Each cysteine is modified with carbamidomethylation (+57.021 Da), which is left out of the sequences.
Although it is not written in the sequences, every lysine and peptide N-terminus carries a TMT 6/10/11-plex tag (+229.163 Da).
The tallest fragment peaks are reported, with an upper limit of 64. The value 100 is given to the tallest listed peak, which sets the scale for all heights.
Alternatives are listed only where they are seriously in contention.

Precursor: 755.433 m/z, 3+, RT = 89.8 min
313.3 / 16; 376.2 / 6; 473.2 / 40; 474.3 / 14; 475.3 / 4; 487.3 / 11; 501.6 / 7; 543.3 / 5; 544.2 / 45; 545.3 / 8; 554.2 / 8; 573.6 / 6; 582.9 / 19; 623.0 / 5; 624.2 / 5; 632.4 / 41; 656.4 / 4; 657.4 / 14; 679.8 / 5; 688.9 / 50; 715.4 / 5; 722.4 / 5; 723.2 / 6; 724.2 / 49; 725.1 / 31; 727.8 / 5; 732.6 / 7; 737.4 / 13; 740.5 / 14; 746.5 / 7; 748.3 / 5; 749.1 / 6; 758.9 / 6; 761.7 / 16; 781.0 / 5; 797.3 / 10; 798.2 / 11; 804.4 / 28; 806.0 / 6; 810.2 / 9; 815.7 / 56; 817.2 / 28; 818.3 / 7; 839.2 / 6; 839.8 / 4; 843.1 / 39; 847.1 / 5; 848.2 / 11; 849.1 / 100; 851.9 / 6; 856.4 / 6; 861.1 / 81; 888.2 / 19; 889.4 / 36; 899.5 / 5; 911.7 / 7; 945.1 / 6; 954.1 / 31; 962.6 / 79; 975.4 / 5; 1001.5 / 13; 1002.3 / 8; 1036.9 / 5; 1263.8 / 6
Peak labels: 376.2: y1, 487.3: y2, 544.2: y3, 545.3: y3 isotope, 554.2: b9++, 582.9: b10++, 632.4: b11++, 657.4: y4, 688.9: b12++, 724.2: b13++, 737.4: b5, 804.4: b14++, 817.2: y5, 818.3: y5 isotope, 856.4: y15++, 861.1: b15++, 888.2: y6, 889.4: b16++, 945.1: b17++, 1001.5: y7, 1002.3: y7 isotope, 1263.8: b11
Putative peptide: VSHALAEGLGVIACIGE(-h2o)K
Assignment confidence: strong
Modified residues: dehydration on E17
Chemical formula: C95[13C]8H172N24[15N]2O28S
Intensity explained: 45%
Bonds covered: 11 of 17
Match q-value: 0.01
Organism: Mus musculus
Measured neutral mass: 2263.277 Da

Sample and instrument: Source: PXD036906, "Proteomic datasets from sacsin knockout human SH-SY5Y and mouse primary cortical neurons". The biological material was derived from Mus musculus. The protease here was trypsin. Ion dissociation was performed by CID. Expect fragment mass errors of up to 0.5 m/z.